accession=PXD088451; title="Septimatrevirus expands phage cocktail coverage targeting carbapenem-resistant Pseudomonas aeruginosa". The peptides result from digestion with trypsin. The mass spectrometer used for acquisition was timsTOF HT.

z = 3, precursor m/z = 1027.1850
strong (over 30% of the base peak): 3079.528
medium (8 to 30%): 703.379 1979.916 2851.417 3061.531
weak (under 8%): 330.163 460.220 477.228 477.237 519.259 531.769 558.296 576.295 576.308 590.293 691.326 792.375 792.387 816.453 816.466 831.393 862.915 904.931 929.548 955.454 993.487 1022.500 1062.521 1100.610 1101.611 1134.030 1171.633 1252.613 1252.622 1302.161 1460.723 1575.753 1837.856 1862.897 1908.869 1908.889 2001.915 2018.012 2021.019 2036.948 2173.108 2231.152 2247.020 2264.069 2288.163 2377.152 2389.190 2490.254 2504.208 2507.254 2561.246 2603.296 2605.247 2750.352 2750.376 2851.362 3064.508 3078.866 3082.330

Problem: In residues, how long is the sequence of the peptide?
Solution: 29 residues in total.

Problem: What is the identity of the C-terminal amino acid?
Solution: Lysine, symbol K.

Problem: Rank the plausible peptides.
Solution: VETFVDTGGRPLGMDFDAAGNLILADAWK
Certainty: secure

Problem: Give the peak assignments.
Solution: b3 330.163, b4 477.237, y4 519.259, b10²⁺ 531.769, b5-H2O 558.296, b5 576.308, y5 590.293, b6 691.326, y6 703.379, b7 792.375, y7 816.466, b8-H2O 831.393, y8 929.548, b10 1062.521, y10 1100.610, y10 isotope 1101.611, y11 1171.633, y24²⁺ 1252.613, y25²⁺ 1302.161, b14 1460.723, b15 1575.753, b17 1837.856, b18 1908.889, b19 1979.916, y19 2018.012, b20 2036.948, y21 2231.152, b22-NH3 2247.020, b22 2264.069, y22 2288.163, b23 2377.152, y23 2389.190, b24 2490.254, y24 2504.208, b25 2561.246, y25 2603.296, y26 2750.352, y27 2851.417, p 3079.528

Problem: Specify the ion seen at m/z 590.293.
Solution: Identity of m/z 590.293: y5 - the last 5 residues (ADAWK), charge 1+.